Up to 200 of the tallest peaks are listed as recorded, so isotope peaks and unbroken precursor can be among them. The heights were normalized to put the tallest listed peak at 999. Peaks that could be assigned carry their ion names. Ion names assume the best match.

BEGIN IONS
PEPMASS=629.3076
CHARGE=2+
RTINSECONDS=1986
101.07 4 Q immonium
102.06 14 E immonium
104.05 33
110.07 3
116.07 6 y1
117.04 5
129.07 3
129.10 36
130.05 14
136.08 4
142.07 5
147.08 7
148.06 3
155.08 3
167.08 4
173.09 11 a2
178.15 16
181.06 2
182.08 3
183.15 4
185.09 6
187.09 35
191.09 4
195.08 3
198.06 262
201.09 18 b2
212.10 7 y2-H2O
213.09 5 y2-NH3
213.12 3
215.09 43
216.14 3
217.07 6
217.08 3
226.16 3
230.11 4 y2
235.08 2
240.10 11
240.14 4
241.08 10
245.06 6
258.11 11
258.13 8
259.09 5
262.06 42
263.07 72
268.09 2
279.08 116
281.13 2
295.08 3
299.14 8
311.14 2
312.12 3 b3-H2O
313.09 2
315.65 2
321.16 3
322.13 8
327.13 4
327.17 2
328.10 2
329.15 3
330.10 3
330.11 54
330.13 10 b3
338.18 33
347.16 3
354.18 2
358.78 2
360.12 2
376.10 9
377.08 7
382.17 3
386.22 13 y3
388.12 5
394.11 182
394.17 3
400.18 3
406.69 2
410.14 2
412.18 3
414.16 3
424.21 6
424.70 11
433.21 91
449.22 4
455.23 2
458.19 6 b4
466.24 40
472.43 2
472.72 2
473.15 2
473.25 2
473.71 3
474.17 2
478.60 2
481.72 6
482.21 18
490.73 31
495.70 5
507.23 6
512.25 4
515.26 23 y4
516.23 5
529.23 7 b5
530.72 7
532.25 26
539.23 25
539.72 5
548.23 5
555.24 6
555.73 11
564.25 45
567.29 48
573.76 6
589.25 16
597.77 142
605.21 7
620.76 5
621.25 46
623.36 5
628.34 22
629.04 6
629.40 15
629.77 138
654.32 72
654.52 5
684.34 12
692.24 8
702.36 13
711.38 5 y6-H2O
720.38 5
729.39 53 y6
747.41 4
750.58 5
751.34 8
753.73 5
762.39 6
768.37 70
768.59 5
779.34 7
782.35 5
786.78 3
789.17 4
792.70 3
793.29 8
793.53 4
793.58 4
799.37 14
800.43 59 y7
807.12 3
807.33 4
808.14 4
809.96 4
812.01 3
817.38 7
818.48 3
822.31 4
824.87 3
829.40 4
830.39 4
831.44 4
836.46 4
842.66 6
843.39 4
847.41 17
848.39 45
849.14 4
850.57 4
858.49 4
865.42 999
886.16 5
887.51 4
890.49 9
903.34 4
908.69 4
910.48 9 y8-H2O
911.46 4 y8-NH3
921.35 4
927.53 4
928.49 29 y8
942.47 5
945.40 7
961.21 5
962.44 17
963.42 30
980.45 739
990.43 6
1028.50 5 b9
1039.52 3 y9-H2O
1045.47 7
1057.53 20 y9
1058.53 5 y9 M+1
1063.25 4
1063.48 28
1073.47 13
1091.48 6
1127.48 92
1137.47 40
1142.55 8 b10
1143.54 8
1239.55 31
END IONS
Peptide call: AEEQATIERNP
P(correct): 0.90
PTMs: none
Elemental formula: C51H84N16O21
Calculated mass: 1256.5997 Da
Backbone bonds with an ion: 8 of 10
Taxon: Homo sapiens
Measured neutral mass: 1256.601 Da
Residues whose order the peaks leave open: A1-E2, T6-I7
Probable co-eluting peptide: MM(ox)DPNSTQRY, 2+, precursor 629.76. Ions: y1 182.08, b2 279.08, y2 338.18, b3 394.11, y3 466.24, y4 567.29, b5 605.21, y5 654.32, b6 692.24, y6 768.37, b7 793.29, y7 865.42, b8 921.35, y8 980.45, y9 1127.48

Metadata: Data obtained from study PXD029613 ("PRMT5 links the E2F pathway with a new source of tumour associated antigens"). Sample: Homo sapiens. The sample: strain: HCT116; material: colon cancer cells. Sample preparation did not include digestion with a protease. The data come from Orbitrap Fusion Lumos.